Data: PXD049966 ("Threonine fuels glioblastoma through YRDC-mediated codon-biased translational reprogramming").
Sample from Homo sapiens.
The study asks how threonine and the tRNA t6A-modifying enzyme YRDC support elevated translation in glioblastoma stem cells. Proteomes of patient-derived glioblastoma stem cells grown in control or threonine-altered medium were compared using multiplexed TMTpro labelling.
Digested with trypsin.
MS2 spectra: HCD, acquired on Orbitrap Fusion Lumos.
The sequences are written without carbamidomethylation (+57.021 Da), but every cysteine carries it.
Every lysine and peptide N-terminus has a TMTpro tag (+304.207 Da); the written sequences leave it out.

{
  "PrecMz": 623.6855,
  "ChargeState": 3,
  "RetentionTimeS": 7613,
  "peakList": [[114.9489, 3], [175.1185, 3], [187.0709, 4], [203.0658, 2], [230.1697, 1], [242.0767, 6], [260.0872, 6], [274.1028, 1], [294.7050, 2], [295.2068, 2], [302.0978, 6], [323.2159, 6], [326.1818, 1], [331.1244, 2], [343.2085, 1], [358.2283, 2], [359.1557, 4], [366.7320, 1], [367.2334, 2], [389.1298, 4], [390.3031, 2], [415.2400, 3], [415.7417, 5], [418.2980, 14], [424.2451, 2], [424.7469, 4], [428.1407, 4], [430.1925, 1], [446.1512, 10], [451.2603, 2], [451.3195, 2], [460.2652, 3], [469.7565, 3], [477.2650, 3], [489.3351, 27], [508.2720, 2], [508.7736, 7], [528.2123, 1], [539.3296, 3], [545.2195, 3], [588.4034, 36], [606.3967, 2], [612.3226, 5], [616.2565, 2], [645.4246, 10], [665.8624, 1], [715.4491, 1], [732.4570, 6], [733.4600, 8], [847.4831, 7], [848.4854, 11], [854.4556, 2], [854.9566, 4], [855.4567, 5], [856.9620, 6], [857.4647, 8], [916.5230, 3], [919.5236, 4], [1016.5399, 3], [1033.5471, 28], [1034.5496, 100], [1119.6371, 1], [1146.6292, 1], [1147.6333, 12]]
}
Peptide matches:
1. LLDAVDTYIPVPAR plus a sodium ion in place of a proton (+21.982 Da), site not determined (prob. 0.40)
Ion assignments:
175.1185 y1
326.1818 y3-NH3
343.2085 y3
390.3031 a1
418.2980 b1
539.3296 y5
612.3226 y11^2
916.5230 y8